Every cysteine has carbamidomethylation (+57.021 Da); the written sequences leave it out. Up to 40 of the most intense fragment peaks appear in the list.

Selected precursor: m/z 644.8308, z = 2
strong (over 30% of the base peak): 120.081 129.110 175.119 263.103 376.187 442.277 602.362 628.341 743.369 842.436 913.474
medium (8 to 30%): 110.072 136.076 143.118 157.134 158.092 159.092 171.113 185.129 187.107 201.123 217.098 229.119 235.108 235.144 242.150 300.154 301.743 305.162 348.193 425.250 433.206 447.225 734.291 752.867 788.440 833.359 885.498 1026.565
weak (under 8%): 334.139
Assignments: imm. F (120.081) | internal AV-CO (143.118) | internal IA-CO (157.134) | y1-NH3 (158.092) | internal AV (171.113) | y1 (175.119) | internal IA (185.129) | internal DI-CO (201.123) | internal DI (229.119) | a2 (235.108) | b2 (263.103) | internal DIA (300.154) | a3 (348.193) | b3 (376.187) | y4-NH3 (425.250) | y4 (442.277) | b4 (447.225) | y6 (628.341) | y7 (743.369) | y8 (842.436) | y9 (913.474) | y10 (1026.565)
Best hit: FDIAVDGEPLGR, 99%
Modified residues: none; Monoisotopic mass: 1287.6459 Da; Share of listed intensity explained: 71%; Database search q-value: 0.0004; From protein: Peptidyl-prolyl cis-trans isomerase A (PPIA, P62937); Position in protein: 8-19; Organism: Homo sapiens; Measured neutral mass: 1287.647 Da; Order not shown by the fragments: F1-D2, G7-E8, P9-G11

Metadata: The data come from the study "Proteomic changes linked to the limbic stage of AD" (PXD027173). Derived from Homo sapiens. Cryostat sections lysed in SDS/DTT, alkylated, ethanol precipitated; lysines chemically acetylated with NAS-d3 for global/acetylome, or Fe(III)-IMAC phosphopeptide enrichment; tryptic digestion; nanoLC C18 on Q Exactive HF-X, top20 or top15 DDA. Sample conditions: material: brain tissue, entorhinal cortex; clinical group: Alzheimer's disease (Braak stage III-IV); extract: NAS-d3 chemical acetylation, unenriched peptides (global proteome and acetylome). Digestion enzyme: trypsin. Dissociation method: HCD.